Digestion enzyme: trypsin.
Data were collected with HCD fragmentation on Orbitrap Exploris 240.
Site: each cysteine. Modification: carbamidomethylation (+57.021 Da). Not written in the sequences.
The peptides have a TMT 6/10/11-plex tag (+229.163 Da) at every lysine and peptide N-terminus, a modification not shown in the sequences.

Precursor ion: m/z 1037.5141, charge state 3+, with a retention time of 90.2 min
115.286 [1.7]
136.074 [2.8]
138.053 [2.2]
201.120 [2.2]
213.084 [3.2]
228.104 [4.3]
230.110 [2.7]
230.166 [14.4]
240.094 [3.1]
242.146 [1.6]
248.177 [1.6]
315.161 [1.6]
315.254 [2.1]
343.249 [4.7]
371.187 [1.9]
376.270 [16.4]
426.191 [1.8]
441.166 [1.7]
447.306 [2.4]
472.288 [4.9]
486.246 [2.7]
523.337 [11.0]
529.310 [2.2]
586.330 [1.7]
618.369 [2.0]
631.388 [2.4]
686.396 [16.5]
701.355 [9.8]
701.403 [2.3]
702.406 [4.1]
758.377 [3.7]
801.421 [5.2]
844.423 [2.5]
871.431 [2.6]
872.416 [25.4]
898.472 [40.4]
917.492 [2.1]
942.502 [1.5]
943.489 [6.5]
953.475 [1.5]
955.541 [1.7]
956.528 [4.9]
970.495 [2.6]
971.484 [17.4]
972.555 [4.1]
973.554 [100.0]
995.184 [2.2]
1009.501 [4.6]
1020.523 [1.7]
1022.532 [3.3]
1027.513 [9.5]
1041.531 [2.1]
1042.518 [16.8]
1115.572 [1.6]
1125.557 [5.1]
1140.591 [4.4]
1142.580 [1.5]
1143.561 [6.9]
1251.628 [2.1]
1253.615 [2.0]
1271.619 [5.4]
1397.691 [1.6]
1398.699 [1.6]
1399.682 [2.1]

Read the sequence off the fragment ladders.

The precursor ion (m/z 1037.5141, charge 3+) has a neutral mass of 3109.520 Da.

Beginning at water plus a proton (19.018), read the y ions from the C-terminus:
y1 376.270: +357.252 = K(+229.16)
y2 523.337: +147.067 = F
y3 686.396: +163.059 = Y
y4 801.421: +115.025 = D
y5 898.472: +97.051 = P
y6 1027.513: +129.041 = E
y7 1140.591: +113.078 = L/I
y9 1397.691: +257.100 = a gap (could be A + W, or C(+57.02) + P, or E + Q, in either order)
Step from the last y ion to MH+: 1712.84 = a gap, left open

b series, read from the N-terminus, beginning at a proton (1.007):
b1 343.249: +342.242 = L/I with the terminal +229.16
b2 472.288: +129.039 = E
b3 529.310: +57.022 = G
b4 586.330: +57.020 = G
b5 701.355: +115.025 = a mass that would fit D
b6 758.377: +57.022 = G
b7 872.416: +114.039 = N
b8 971.484: +99.068 = V
b9 1042.518: +71.034 = A
b10 1143.561: +101.043 = T
b11 1271.619: +128.058 = Q
b12 1399.682: +128.063 = Q

The complement of y 1397.691 lies 314.16 from b 1399.682: a gap, left open

From these steps alone: LEGG<gap 115.025>GNVATQQ<gap 314.16><gap 257.100>LEPDYFK. L stands for leucine or isoleucine, which have the same mass.

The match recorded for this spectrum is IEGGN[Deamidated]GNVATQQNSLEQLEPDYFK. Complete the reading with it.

N[Deamidated] weighs 115.027, for the gap of 115.025.
NSL weighs 314.159, for the gap of 314.16.
EQ weighs 257.101, for the gap of 257.100.
Total: 3109.561 Da calculated, 3109.520 Da from the precursor.

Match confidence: 0.99
Labelled peaks: 136.074 [immonium Y], 201.120 [internal SL], 213.084 [internal PD], 230.110 [internal TQ], 230.166 [intact tag], 242.146 [internal QL], 315.161 [internal NSL], 315.254 [a1], 343.249 [b1], 371.187 [internal LEQ], 376.270 [y1], 472.288 [b2], 523.337 [y2], 529.310 [b3], 586.330 [b4], 686.396 [y3], 701.355 [b5], 758.377 [b6], 801.421 [y4], 844.423 [a7], 872.416 [b7], 898.472 [y5], 943.489 [a8], 953.475 [b8-H2O], 971.484 [b8], 1009.501 [y6-H2O], 1027.513 [y6], 1042.518 [b9], 1115.572 [a10], 1125.557 [b10-H2O], 1140.591 [y7], 1143.561 [b10], 1251.628 [y8-NH3], 1253.615 [b11-H2O], 1271.619 [b11], 1397.691 [y9], 1398.699 [y9 13C], 1399.682 [b12]